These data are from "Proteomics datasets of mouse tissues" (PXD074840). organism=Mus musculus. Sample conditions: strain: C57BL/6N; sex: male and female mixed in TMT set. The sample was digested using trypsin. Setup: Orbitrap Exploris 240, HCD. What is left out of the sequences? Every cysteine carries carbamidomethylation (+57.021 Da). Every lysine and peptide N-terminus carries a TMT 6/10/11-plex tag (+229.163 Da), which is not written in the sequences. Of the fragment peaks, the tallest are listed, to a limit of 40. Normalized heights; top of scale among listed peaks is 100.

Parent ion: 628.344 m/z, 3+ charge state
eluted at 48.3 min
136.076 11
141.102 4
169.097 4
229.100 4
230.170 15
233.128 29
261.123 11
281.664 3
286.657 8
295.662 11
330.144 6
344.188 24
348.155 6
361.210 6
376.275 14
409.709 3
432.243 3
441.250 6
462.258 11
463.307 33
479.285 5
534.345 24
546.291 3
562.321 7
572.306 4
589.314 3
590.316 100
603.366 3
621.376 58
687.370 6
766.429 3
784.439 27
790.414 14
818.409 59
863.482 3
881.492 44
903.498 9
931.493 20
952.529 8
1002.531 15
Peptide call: MTQPMIAPYSASK - high, 99%
Modifications: only the fixed ones
Elemental formula: C78[13C]8H141N17[15N]2O23S2
Cleavages seen: 12 of 12
Protein match: 11-beta-hydroxysteroid dehydrogenase 1 (Hsd11b1, P50172)
Measured neutral mass: 1882.010 Da
Residues the ladder does not order: none
Marked peaks: y1 at 376.275, y2 at 463.307, y3 at 534.345, y4 at 621.376, y5 at 784.439, y6 at 881.492, y6^2 at 441.250, y7 at 952.529, b1 at 361.210, b2 at 462.258, b3 at 590.316, b4 at 687.370, b5 at 818.409, b6 at 931.493, b7 at 1002.531, y4-18 at 603.366, y5-18 at 766.429, y6-18 at 863.482, y6-18^2 at 432.243, b3-18 at 572.306, a3 at 562.321, a5 at 790.414, a6 at 903.498, int(AP-28) at 141.102, int(AP) at 169.097, int(PM) at 229.100, int(PY-28) at 233.128, int(PY) at 261.123, int(PYS-18) at 330.144, int(PYS) at 348.155, immonium Y at 136.076, cleaved tag at 230.170